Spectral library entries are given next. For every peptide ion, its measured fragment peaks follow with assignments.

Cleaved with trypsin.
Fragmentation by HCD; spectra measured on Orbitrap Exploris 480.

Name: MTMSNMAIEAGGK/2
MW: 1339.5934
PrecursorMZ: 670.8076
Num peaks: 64
104.0534 736 imm(M)
110.0720 48
129.1029 531 y1-H2O
130.0873 53 y1-NH3
147.1138 91 y1
157.0980 102
160.0799 512
191.0857 50 internal-MS-CO
199.1814 117
204.1351 78 y2
205.1016 667 a2
215.0859 446 b2-H2O
219.0808 72 internal-MS
227.1761 46
233.0967 577 b2
242.1871 43
261.1569 213 y3
317.1281 38 internal-NMA
320.1277 46 internal-TMS
332.1947 354 y4
333.1244 111 internal-MSN
346.1268 195 b3-H2O
364.1372 36 b3
404.1616 93 internal-SNMA
426.3098 45
429.2476 99
433.1584 37 b4-H2O
443.2258 83 y5-H2O
451.1693 47 b4
461.2375 484 y5
517.2436 46
530.1766 64
547.2033 66 b5-H2O
548.1894 51 b5-NH3
555.3527 46
557.8294 267
565.2145 47 b5
574.3227 362 y6
596.2823 47 y12-H2O^2
596.7773 49 y12-NH3^2
610.3979 62
614.3752 102
614.8646 35
628.3013 39
645.3596 668 y7
646.3718 131
656.8515 37
776.4000 366 y8
786.4800 231
873.4207 41 y9-NH3
890.4438 418 y9
897.4896 37
915.5226 102
959.4480 44
960.4557 97 y10-NH3
977.4770 999 y10
986.5556 274
1090.4973 39 y11-H2O
1091.4875 62 y11-NH3
1108.5190 713 y11
1114.6539 145
1191.5544 39 y12-H2O
1192.5430 44 y12-NH3
1209.5686 231 y12
Certainty: very high, 99%

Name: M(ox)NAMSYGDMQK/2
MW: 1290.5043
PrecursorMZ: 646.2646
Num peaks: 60
104.0533 398 imm(M)
129.1031 681 y1-H2O
130.0866 264 y1-NH3
147.1135 739 y1
160.0798 223
169.0979 100
175.1194 198
181.3749 102
183.6640 92
186.1236 216
198.0879 148 b2-CH4SO
205.1015 252
217.0646 282
218.1507 121
233.0977 172
246.1819 212
252.1000 114
262.0868 601 b2
269.1274 192 b3-CH4SO
316.0984 173 b3-NH3
329.1291 196
333.1237 633 b3
347.1393 324
371.1373 154
402.2829 230
406.2132 244 y3
474.2670 201
515.2803 304
518.2604 425
529.8096 289
531.3154 105
541.8000 161
570.3121 167
570.8054 114
578.2587 368 y5
578.8282 166
580.3333 347
623.3210 116
629.3235 160
636.8268 166
637.3375 117
714.4075 107
717.4119 130
730.3626 129
735.3782 123
741.3240 319 y6
774.4590 457
828.3540 805 y7
845.5087 999
846.4996 381
853.4520 222
898.4612 136
944.5704 184
959.4031 742 y8
985.5600 161
1030.4407 450 y9
1045.5286 249
1058.6055 393
1116.5983 148
1144.5813 241
Certainty: very high, 99%

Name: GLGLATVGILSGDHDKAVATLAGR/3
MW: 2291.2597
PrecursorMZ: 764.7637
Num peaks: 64
108.5637 30
129.1032 48
143.1187 378 a2
171.1138 207 b2
173.1294 45
197.1297 31
228.1355 367 b3
239.1773 44
242.1512 46 internal-GLA
254.1522 34
258.1469 30 internal-TVG
299.1733 92
313.2250 211 a4
325.1902 32
341.2207 85 b4
367.2372 36
384.2621 183 a5
412.2550 72 b5
424.2573 72
442.2700 40
481.2782 48
485.3092 29 a6
495.2954 85 b6-H2O
513.3110 40 b6
517.3072 43 y5
523.3278 30
569.8209 87 y11^2
588.3506 97 y6
594.3638 125 b7-H2O
612.3771 35 b7
655.8472 84 y13^2
687.4221 69 y7
699.3631 195 y14^2
702.3987 41
747.4077 33
755.9078 313 y15^2
758.4588 92 y8
758.7591 65 parent-H2O^3
759.4402 71
812.4488 117 y16^2
831.9609 59 y17-H2O^2
832.9520 32
840.9605 999 y17^2
881.4935 36 y18-H2O^2
886.5602 87 y9
890.4968 426 y18^2
911.9127 30
932.0155 46 y19-H2O^2
932.5180 71 y19-NH3^2
941.0192 603 y19^2
967.5309 128 y20-H2O^2
976.5369 741 y20^2
1001.5851 67 y10
1002.5748 35
1033.0894 30 y21^2
1052.5894 30 y22-H2O^2
1061.5953 206 y22^2
1138.6390 73 y11
1139.6230 45
1310.6885 66 y13
1397.7310 78 y14
1398.7122 64
1510.8269 45 y15
1511.8187 50 y15 iso1
Certainty: very high, 99%